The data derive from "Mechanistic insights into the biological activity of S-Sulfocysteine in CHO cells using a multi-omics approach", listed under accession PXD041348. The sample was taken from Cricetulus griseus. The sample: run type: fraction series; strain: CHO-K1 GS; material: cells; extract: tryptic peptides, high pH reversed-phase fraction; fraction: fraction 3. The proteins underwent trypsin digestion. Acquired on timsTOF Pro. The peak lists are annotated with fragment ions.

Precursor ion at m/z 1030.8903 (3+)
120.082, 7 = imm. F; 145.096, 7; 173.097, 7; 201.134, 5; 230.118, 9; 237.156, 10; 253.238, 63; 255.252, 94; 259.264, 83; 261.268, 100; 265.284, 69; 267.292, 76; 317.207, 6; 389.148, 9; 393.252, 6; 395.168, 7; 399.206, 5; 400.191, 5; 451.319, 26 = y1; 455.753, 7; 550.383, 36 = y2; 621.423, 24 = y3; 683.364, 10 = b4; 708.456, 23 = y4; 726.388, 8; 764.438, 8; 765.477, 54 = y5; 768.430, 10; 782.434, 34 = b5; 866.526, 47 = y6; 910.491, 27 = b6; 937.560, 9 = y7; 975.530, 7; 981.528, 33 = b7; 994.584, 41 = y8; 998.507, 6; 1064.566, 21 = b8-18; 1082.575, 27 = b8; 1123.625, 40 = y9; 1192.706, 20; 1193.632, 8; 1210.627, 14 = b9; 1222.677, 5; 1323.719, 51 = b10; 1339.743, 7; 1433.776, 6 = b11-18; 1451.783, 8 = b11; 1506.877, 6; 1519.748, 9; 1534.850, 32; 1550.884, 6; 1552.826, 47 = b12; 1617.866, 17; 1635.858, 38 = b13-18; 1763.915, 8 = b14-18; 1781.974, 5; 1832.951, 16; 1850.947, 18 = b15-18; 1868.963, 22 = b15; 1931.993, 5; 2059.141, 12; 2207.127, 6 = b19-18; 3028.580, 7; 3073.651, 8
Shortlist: {"[+304.2071]-GFSSVQATQLQTTQSVEGATGSAVK[+304.2071]": "99%"}
Mods: a TMTpro tag on the N-terminus and a TMTpro tag on K25 | Monoisotopic mass: 3089.6490 Da | Intensity explained: 47% | Bonds covered: 19 of 24 | From protein: Ubiquitin-associated protein 2-like isoform X29 (Ubap2l, A0A9J7JBD5) | Taxon: Cricetulus griseus | Peptide ends: one end was not made by the enzyme | Order taken from the database: G1-S4, T13-S15